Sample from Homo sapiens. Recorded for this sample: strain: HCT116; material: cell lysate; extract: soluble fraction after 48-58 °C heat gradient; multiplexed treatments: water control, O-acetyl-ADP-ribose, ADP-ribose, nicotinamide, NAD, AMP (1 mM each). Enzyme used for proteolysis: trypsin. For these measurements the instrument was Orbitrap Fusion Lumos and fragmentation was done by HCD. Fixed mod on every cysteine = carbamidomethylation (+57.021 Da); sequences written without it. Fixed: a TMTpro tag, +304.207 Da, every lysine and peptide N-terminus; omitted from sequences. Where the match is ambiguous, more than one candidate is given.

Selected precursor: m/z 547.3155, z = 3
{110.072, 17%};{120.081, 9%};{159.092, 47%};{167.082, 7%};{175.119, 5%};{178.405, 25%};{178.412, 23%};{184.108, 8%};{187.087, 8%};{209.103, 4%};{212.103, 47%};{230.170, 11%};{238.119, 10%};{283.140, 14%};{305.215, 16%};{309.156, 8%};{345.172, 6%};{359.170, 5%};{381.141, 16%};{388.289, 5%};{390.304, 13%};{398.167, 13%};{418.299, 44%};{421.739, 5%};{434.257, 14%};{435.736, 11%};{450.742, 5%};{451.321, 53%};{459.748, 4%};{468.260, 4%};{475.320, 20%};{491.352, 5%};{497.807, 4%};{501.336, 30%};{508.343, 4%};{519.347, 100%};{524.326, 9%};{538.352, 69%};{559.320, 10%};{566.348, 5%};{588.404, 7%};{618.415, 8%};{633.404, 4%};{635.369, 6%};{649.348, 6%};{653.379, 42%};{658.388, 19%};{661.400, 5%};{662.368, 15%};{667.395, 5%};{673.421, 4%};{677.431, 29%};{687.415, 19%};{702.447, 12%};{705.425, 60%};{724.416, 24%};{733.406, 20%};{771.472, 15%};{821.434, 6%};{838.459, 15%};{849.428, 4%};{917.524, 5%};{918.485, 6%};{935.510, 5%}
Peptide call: LTWPNADSK
Match confidence: almost certain, 99%
Molecular formula: C62[13C]14H120N14[15N]4O21 | Theoretical neutral mass: 1638.9227 Da | Precursor error: +1.2 ppm | Explained intensity: 64% | Bonds covered: 8 of 8 | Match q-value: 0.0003 | Protein's organism: Homo sapiens | Residues whose order the peaks leave open: none
Assigned peaks: 159.092 imm. W | 184.108 internal PN-CO | 212.103 internal PN | 283.140 internal PNA | 305.215 cleaved tag | 390.304 a1 | 398.167 internal PNAD | 418.299 b1 | 451.321 y1 | 459.748 y6-NH3++ | 468.260 y6++ | 491.352 a2 | 501.336 b2-H2O | 519.347 b2 | 538.352 y2 | 635.369 y3-H2O | 653.379 y3 | 677.431 a3 | 687.415 b3-H2O | 705.425 b3 | 724.416 y4 | 821.434 y5-NH3 | 838.459 y5 | 918.485 y6-NH3 | 935.510 y6